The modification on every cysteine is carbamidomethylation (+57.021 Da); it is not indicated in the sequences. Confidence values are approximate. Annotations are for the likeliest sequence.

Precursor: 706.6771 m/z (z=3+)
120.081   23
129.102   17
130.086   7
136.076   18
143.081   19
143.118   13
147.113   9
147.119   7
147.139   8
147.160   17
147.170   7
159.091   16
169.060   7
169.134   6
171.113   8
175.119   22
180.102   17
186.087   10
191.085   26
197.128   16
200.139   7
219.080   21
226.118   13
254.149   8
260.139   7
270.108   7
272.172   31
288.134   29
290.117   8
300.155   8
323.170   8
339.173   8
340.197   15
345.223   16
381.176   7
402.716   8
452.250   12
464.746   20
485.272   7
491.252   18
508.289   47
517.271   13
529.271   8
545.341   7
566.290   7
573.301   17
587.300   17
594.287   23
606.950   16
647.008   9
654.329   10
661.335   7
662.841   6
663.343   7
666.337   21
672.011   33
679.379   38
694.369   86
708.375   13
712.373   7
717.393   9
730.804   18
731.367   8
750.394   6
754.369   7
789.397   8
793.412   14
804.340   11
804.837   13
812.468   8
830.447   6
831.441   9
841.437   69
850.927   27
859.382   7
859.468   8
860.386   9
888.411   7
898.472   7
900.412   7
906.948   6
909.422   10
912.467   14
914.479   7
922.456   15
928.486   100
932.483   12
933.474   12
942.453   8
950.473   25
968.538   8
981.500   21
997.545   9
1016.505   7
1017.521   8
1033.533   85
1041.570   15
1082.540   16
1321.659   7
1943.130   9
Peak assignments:
ion	m/z
y1 +R	175.12
y4 +LEK	545.34
y6 +GD	717.39
y8 +PN	928.49
y8^2+	464.75
y9 +L	1041.57
y15^2+	793.41
y16^2+ +D	850.93
y18^2+ +AQ	950.47
b2 +SM	219.08
b3 +A	290.12
a2	191.09
Peptide: SMAQDSGASELLPNGDLEKR
How sure: near certain
Also possible: none close
Mods: none; Error: +1.7 ppm; Share of listed intensity explained: 19%; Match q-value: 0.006; Protein's organism: Homo sapiens; Order taken from the database: S1-M2, S6-L11, P13-N14, G15-D16, L17-K19

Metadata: Sample species: Homo sapiens. Sample details: material: recombinant DNMT3A1 (1-427) in complex with H3Kc36me2 nucleosomes; treatment: EDC/sulfo-NHS cross-linking; extract: gel bands above DNMT3A1 1-427, tryptic digest. Proteins were digested with trypsin. The instrument in this experiment was Orbitrap Fusion Lumos.